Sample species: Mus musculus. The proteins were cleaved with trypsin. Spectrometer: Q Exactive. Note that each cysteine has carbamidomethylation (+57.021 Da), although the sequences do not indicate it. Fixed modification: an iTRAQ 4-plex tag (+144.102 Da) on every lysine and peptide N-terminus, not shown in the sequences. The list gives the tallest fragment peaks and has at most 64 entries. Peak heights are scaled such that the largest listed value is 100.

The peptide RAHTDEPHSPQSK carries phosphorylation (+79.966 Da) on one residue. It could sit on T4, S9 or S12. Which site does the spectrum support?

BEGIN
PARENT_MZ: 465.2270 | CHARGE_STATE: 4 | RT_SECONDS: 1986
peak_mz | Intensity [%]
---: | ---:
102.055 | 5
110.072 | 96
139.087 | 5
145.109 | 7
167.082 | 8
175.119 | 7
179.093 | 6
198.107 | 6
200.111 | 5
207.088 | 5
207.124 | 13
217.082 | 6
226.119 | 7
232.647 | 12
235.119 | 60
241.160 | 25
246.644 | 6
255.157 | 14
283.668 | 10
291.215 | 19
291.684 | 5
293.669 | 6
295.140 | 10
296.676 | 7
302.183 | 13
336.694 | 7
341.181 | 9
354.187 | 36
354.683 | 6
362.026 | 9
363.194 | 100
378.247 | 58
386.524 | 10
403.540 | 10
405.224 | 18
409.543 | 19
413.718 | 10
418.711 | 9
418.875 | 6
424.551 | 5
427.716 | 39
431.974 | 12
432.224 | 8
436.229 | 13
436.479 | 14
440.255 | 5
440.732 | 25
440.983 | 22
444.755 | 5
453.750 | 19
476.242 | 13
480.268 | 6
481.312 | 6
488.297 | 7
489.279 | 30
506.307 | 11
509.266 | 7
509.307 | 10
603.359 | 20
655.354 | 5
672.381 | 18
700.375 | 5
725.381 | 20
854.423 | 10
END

Result: site S9, RAHTDEPHS[Phospho]PQSK. Localization to S9 is in line with y4++ at 302.183, y2+ at 378.247 and y4+ at 603.359; localization to S12 is not. ion(s): b5++ at 363.194, b6++ at 427.716 and b5+ at 725.381 | fits: S9 | does not fit: T4.

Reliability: 99%
Annotation: imm E = 102.06, imm H = 110.07, intact tag = 145.11, int(PH-CO) = 207.12, int(TD) = 217.08, int(PQ) = 226.12, int(PH) = 235.12, b3-NH3++ = 246.64, b3++ = 255.16, y1+ = 291.22, y4-NH3++ = 293.67, b4-H2O++ = 296.68, y4++ = 302.18, y5-H3PO4++ = 336.69, b5-H2O++ = 354.19, b5-NH3++ = 354.68, b5++ = 363.19, y2+ = 378.25, y6-H3PO4++ = 405.22, b6-H2O++ = 418.71, b6++ = 427.72, prec-H3PO4++++ = 440.73, prec-H3PO4++++ isotope = 440.98, y7-H3PO4++ = 453.75, b7++ = 476.24, a3+ = 481.31, y3-H2O+ = 488.30, y3-NH3+ = 489.28, y3+ = 506.31, b3+ = 509.31, y4+ = 603.36, y5-H3PO4+ = 672.38, b5+ = 725.38, b6+ = 854.42